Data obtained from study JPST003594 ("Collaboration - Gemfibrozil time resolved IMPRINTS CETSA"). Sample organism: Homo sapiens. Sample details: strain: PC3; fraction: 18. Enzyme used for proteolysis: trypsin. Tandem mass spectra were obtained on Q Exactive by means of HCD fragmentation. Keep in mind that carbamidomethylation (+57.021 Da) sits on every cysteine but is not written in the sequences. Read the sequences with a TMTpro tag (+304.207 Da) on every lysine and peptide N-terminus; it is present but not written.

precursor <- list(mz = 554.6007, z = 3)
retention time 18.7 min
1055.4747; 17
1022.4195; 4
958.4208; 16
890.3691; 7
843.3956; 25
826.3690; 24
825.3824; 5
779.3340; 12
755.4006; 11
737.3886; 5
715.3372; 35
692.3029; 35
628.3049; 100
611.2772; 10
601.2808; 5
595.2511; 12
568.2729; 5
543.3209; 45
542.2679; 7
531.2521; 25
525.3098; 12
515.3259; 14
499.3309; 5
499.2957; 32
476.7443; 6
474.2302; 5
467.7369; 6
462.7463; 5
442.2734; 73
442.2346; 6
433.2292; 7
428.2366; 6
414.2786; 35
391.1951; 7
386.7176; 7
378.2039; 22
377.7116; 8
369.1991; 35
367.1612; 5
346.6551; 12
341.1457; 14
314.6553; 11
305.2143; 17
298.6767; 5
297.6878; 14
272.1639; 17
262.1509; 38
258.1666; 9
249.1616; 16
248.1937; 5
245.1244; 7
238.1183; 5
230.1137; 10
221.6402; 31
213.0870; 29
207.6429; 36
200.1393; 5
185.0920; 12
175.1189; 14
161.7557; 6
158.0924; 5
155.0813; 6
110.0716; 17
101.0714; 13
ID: HTPDQSPGM[Oxidation]ESR
Probability: 99%
Other possibilities: -
Monoisotopic mass: 1660.7800 Da; Mass error: +0.2 ppm; Explained intensity: 77%; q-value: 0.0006; Species: Homo sapiens; Observed mass: 1660.780 Da; Residues the ladder does not order: G8-M9
Explained peaks: {"175.1189": "y1", "262.1509": "y2", "391.1951": "y3", "595.2511": "y5", "692.3029": "y6", "346.6551": "y6(2+)", "779.3340": "y7", "1022.4195": "y9", "442.2734": "b1", "221.6402": "b1(2+)", "543.3209": "b2", "272.1639": "b2(2+)", "755.4006": "b4", "378.2039": "b4(2+)", "442.2346": "b5(2+)", "158.0924": "y1-NH3", "245.1244": "y2-NH3", "474.2302": "y4-CH4SO", "531.2521": "y5-CH4SO", "628.3049": "y6-CH4SO", "314.6553": "y6-CH4SO(2+)", "715.3372": "y7-CH4SO", "843.3956": "y8-CH4SO", "890.3691": "y8-NH3", "958.4208": "y9-CH4SO", "1055.4747": "y10-CH4SO", "525.3098": "b2-H2O", "737.3886": "b4-H2O", "369.1991": "b4-H2O(2+)", "433.2292": "b5-H2O(2+)", "476.7443": "b6-H2O(2+)", "414.2786": "a1", "515.3259": "a2", "155.0813": "internal PG", "185.0920": "internal SP", "213.0870": "internal PD", "341.1457": "internal PDQ", "101.0714": "immonium Q", "110.0716": "immonium H", "305.2143": "cleaved tag"}